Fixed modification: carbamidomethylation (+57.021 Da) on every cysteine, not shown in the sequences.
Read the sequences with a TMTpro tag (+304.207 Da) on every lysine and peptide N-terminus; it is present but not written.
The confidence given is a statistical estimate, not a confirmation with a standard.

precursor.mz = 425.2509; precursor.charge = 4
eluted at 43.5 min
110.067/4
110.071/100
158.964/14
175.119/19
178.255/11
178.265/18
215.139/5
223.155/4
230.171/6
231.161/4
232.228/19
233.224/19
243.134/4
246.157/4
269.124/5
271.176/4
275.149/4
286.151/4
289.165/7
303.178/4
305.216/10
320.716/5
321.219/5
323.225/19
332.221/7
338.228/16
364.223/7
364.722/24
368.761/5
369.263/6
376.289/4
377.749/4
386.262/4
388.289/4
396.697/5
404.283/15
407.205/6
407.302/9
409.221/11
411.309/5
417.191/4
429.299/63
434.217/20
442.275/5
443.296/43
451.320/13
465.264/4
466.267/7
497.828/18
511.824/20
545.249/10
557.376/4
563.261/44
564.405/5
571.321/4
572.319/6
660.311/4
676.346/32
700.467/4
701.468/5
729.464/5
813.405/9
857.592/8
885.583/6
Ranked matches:
* RLTPLHLEMQR - 99%
Modifications: only the fixed ones; Intensity explained: 48%; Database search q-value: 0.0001; Protein: Cell cycle and apoptosis regulator protein 2 (Ccar2, Q8VDP4); Residues: 894-904; Taxon: Mus musculus
Annotated peaks: 110.071 (imm(H)) | 175.119 (y1) | 215.139 (int. LT) | 231.161 (b1 2+) | 243.134 (int. LE) | 286.151 (y2-NH3) | 303.178 (y2) | 305.216 (tag ion) | 338.228 (b3 2+) | 377.749 (b4-H2O 2+) | 407.205 (y6 2+) | 417.191 (y3-NH3) | 434.217 (y3) | 443.296 (b5 2+) | 511.824 (b6 2+) | 545.249 (y4-H2O) | 557.376 (b2-NH3) | 563.261 (y4) | 676.346 (y5) | 813.405 (y6) | 857.592 (a5) | 885.583 (b5)

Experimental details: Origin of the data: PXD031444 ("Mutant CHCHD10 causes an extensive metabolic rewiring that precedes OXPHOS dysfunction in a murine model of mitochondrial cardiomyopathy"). Species sampled: Mus musculus. Conditions of this sample: material: heart. Proteolysis was carried out with trypsin. Tandem mass spectra were obtained on Orbitrap Fusion Lumos by means of HCD fragmentation.